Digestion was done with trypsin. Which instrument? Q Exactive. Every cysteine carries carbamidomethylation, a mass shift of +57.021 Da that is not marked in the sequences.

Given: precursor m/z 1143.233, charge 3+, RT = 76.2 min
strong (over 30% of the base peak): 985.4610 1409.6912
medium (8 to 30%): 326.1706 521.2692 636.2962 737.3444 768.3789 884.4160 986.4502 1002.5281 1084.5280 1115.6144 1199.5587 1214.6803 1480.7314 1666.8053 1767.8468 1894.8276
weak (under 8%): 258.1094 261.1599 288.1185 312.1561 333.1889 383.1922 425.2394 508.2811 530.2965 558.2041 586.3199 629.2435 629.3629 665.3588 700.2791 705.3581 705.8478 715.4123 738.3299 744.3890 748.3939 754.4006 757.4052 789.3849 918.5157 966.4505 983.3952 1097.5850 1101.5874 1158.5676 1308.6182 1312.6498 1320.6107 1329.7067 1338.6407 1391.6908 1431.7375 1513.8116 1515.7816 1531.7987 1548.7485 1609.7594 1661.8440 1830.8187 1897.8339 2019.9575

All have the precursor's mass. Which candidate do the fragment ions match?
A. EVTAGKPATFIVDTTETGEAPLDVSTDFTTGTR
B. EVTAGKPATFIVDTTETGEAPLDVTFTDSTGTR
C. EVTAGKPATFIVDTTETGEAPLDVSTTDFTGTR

EVTAGKPATFIVDTTETGEAPLDVTFTDSTGTR, option B.

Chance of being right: 0.99
Explained peaks:
internal-GEA: 258.11
internal-FI: 261.16
internal-ETG: 288.12
b3-H2O+: 312.16
internal-PLD: 326.17
y3+: 333.19
b4-H2O+: 383.19
internal-PLDV: 425.24
y5+: 521.27
internal-PATFI: 530.30
b6+: 586.32
internal-PATFIV: 629.36
y6+: 636.30
b13++: 665.36
y13++: 705.36
y7+: 737.34
b15-H2O++: 757.41
y8+: 884.42
y9+: 985.46
b10+: 1002.53
y10+: 1084.53
b11+: 1115.61
y11+: 1199.56
b12+: 1214.68
y12+: 1312.65
b13+: 1329.71
y13-H2O+: 1391.69
y13+: 1409.69
y14+: 1480.73
b15+: 1531.80
y15+: 1609.76
y16+: 1666.81
y17+: 1767.85